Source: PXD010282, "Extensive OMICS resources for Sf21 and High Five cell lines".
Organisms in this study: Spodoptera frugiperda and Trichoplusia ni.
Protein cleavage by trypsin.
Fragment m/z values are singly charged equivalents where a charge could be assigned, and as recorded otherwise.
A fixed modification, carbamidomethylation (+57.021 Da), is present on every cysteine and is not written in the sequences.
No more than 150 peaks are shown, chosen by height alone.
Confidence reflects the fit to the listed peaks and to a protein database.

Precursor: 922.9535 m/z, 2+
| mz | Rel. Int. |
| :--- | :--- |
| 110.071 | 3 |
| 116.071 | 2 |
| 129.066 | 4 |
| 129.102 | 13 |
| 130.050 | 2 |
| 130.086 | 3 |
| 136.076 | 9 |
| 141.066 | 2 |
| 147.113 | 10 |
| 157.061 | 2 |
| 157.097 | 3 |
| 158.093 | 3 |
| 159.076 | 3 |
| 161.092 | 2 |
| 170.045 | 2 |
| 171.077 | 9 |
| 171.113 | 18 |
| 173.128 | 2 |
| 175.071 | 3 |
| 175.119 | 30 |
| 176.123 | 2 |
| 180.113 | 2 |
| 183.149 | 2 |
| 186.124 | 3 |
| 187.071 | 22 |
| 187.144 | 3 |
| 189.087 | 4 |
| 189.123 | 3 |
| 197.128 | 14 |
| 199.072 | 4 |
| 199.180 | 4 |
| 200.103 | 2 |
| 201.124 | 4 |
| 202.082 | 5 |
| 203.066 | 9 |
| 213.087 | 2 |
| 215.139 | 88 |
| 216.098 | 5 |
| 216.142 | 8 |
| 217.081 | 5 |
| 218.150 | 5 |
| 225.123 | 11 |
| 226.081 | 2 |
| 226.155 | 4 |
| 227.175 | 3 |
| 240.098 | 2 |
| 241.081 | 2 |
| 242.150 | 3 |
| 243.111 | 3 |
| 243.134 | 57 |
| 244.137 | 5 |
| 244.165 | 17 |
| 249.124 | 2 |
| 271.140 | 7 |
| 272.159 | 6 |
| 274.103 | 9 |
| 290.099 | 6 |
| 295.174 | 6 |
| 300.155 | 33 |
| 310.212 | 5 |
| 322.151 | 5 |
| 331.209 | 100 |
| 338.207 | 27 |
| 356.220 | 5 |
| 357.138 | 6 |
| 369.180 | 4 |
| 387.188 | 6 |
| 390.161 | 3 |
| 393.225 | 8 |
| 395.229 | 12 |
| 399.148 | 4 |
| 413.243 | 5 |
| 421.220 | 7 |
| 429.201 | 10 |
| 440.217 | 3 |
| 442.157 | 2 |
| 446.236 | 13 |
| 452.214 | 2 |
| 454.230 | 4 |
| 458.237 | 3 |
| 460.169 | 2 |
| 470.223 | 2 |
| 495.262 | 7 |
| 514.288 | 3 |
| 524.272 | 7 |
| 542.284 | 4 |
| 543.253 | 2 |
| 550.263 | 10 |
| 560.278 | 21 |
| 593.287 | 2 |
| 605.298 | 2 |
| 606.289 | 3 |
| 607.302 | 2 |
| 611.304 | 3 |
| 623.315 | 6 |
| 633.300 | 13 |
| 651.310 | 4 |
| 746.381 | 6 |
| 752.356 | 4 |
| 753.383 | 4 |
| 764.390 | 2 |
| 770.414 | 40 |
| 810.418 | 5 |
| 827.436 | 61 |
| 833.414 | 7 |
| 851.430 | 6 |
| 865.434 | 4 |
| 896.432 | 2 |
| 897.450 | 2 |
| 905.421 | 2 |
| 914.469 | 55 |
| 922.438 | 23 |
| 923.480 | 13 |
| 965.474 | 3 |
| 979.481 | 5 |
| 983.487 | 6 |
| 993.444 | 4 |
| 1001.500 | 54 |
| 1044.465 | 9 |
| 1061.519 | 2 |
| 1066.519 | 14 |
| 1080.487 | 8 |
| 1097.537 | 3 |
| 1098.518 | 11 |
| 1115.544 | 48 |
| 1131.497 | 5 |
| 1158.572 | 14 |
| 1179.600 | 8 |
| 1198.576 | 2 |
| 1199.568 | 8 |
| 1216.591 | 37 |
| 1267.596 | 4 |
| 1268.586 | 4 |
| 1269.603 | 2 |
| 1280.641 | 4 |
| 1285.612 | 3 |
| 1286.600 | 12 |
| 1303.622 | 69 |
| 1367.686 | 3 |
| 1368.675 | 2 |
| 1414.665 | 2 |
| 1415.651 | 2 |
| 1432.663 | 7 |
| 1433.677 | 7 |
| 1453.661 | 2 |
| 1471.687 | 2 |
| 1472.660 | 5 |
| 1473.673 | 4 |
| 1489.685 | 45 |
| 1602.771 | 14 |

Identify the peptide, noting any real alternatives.
EILGESTNSSGPLNDGVR, 0.99

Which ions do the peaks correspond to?
- y1, 175.119
- y3, 331.209
- y4, 446.236
- y5, 560.278
- y7, 770.414
- y8, 827.436
- y9, 914.469
- y10, 1001.500
- y11, 1115.544
- y12, 1216.591
- y13, 1303.622
- y14, 1432.663
- y15, 1489.685
- y16, 1602.771
- b2, 243.134
- b3, 356.220
- b4, 413.243
- b5, 542.284
- y1-NH3, 158.093
- y5-NH3, 543.253
- y7-NH3, 753.383
- y8-NH3, 810.418
- y9-NH3, 897.450
- y10-H2O, 983.487
- y11-H2O, 1097.537
- y11-NH3, 1098.518
- y12-H2O, 1198.576
- y12-NH3, 1199.568
- y13-NH3, 1286.600
- y14-H2O, 1414.665
- y14-NH3, 1415.651
- y15-H2O, 1471.687
- y15-NH3, 1472.660
- b2-H2O, 225.123
- b3-H2O, 338.207
- b4-H2O, 395.229
- b5-H2O, 524.272
- b6-H2O, 611.304
- a2, 215.139
- a5, 514.288
- internal GV-CO, 129.102
- internal SS-H2O, 157.061
- internal GV, 157.097
- internal GE-CO, 159.076
- internal ST-CO, 161.092
- internal ST-H2O, 171.077
- internal LG, 171.113
- internal SS, 175.071
- internal GE, 187.071
- internal ST, 189.087
- internal ES-H2O, 199.072
- internal IL-CO, 199.180
- internal NS, 202.082
- internal TN, 216.098
- internal ES, 217.081
- internal IL, 227.175
- internal GES, 274.103
- internal LGE, 300.155
- internal LGES, 387.188
- internal STNS, 390.161
- internal PLND, 440.217
- y1 isotope, 176.123
- a2 isotope, 216.142
- b2 isotope, 244.137
- y14 isotope, 1433.677
- y15-NH3 isotope, 1473.673